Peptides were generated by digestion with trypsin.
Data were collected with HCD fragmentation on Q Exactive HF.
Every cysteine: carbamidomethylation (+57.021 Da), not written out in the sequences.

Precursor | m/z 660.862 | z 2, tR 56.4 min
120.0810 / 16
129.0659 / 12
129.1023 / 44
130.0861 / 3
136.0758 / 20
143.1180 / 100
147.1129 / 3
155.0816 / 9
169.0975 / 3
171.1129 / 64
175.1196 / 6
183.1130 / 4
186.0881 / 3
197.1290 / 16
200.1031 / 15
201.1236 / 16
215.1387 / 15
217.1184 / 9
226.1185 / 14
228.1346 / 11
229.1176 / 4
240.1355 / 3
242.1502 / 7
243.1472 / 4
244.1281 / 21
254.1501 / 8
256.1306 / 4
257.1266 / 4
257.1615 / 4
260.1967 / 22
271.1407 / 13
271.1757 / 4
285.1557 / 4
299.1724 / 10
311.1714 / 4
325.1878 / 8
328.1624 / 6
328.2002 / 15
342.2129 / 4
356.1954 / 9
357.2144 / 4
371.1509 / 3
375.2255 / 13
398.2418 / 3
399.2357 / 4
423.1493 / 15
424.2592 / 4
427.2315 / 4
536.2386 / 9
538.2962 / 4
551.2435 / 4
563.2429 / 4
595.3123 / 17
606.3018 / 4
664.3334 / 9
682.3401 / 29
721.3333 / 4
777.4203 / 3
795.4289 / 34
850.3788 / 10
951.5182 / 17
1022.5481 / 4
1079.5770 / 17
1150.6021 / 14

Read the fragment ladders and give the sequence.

The precursor ion at m/z 660.862 carries charge 2+, so its neutral mass is 1319.709 Da.

In the y series, reading runs from the C-terminus and begins at water plus a proton (19.018):
y2 260.1967: +241.1789 = perhaps K + L/I (order unknown)
y3 375.2255: +115.0288 = D
y4 538.2962: +163.0707 = Y
y5 595.3123: +57.0161 = G
y6 682.3401: +87.0278 = S
y7 795.4289: +113.0888 = L/I
y? 951.5182: +156.0893 = perhaps R, or G + V (order unknown)
y? 1022.5481: +71.0299 = A
y? 1079.5770: +57.0289 = G
y? 1150.6021: +71.0251 = A
End of the y ladder to MH+: 170.11 = perhaps A + V, or G + L/I (order unknown)

Here is the b series, read from the N-terminus and starting from a proton (1.007):
b2 171.1129: +170.1056 = perhaps A + V, or G + L/I (order unknown)
b3 242.1502: +71.0373 = A
b4 299.1724: +57.0222 = G
b? 427.2315: +128.0591 = perhaps Q, or A + G (order unknown)

b 427.2315 plus y 951.5182 differs from the neutral mass plus two protons by 57.03 = G
b 427.2315 plus y 795.4289 differs from the neutral mass plus two protons by 99.06 = V

Result: [170.1056]AGAGVLSGYD[241.1789], incomplete where a mass is shown. Leu and Ile weigh the same, so both are written L.

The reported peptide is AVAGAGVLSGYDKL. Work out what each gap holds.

AV weighs 170.106, for the gap of 170.1056.
KL weighs 241.179, for the gap of 241.1789.
Whole peptide: calculated 1319.709 Da, measured 1319.709.

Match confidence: 99%
Explained peaks:
143.1180 a2
171.1129 b2
795.4289 y7
682.3401 y6
260.1967 y2
244.1281 int DK
136.0758 imm Y
595.3123 y5
1079.5770 y11
951.5182 y9
201.1236 int LS
200.1031 int AGA
423.1493 int SGYD
1150.6021 y12
375.2255 y3
129.0659 int AG
228.1346 int VAG
299.1724 b4
664.3334 y6-H2O
242.1502 b3
285.1557 int GAGV
427.2315 b6
399.2357 a6
271.1757 a4
257.1266 int AGAG
1022.5481 y10
538.2962 y4
357.2144 y3-H2O
183.1130 int LS-H2O
777.4203 y7-H2O
186.0881 int GAG